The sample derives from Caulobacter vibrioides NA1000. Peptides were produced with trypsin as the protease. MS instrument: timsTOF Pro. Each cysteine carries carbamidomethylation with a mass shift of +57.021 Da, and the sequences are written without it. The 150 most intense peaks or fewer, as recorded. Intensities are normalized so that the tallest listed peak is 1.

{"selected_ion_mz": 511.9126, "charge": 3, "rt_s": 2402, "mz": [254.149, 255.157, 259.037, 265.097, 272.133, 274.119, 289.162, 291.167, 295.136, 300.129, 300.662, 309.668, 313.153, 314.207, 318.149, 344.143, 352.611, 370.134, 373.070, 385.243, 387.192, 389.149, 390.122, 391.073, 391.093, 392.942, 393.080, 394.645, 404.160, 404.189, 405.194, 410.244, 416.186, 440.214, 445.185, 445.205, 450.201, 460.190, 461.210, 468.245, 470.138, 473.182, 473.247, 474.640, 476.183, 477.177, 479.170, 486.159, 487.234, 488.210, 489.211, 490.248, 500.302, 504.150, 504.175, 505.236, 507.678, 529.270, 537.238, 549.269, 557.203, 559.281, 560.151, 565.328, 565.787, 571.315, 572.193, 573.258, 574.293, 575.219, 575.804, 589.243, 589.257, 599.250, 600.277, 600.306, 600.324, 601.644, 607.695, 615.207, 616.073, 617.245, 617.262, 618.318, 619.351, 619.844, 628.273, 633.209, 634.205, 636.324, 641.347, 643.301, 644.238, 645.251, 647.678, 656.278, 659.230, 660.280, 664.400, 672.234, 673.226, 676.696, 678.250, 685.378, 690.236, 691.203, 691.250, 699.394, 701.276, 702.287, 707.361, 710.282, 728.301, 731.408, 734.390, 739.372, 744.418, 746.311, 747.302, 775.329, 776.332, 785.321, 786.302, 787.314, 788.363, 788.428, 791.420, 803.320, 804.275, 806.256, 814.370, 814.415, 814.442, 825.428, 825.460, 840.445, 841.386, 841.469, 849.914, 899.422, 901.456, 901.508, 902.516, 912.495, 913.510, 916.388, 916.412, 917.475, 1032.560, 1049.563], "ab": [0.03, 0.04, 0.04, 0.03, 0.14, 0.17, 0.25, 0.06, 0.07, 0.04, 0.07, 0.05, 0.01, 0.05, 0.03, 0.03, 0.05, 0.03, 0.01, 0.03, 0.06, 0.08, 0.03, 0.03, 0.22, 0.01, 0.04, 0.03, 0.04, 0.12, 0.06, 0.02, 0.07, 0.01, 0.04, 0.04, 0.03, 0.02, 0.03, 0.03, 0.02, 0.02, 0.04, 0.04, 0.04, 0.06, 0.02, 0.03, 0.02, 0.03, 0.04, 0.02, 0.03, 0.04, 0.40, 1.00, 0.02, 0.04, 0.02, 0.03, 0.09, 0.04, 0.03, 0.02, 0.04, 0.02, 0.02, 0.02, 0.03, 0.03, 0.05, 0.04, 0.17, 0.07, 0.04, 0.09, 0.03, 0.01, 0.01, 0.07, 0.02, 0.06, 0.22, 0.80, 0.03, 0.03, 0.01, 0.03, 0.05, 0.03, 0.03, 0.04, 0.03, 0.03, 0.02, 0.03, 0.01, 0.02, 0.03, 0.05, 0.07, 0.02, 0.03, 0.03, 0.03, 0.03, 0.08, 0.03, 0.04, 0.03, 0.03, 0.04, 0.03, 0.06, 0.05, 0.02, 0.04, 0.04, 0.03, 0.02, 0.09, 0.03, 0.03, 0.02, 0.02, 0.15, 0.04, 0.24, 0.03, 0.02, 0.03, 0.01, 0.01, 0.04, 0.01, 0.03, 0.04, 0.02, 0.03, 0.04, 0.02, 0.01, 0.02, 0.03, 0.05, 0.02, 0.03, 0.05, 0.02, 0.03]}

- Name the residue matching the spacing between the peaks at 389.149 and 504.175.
  The difference is 115.026, which corresponds to aspartate (D), residue mass 115.027.

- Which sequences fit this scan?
  ICDDIEGLITDNR (99%)

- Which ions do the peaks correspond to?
  * 272.13 = y2-17
* 274.12 = b2
* 289.16 = y2
* 300.66 = y5-18^2
* 309.67 = y5^2
* 344.14 = internal DDI
* 385.24 = internal GLIT
* 389.15 = b3
* 391.09 = internal CDD
* 404.19 = y3
* 405.19 = y3 isotope
* 476.18 = a4
* 486.16 = b4-18
* 487.23 = y4-18
* 488.21 = y4-17
* 504.18 = b4
* 505.24 = y4
* 599.25 = b5-18
* 600.31 = y5-18
* 617.26 = b5
* 618.32 = y5
* 728.30 = b6-18
* 731.41 = y6
* 746.31 = b6
* 775.33 = a7
* 785.32 = b7-18
* 788.43 = y7
* 803.32 = b7
* 916.41 = b8
* 917.48 = y8